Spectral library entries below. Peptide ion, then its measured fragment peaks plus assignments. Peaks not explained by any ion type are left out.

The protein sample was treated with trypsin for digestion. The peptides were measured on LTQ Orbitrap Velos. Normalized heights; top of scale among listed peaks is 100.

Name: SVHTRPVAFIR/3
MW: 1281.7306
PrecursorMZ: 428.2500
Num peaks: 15
110.0710 22 imm H
159.1120 9 a2
366.2160 40 y9+++
399.2400 5 y10+++
422.2450 2 precursor-H2O+++
422.5800 3 precursor-NH3+++
435.2690 5 y3
480.2910 49 y8++
506.3100 8 y4
539.8160 7 y9-H2O++
540.3110 5 y9-NH3++
548.8210 80 y9++
598.3540 23 y10++
641.8710 100 precursor++
702.4280 12 y6
Confidence in the match: 0.99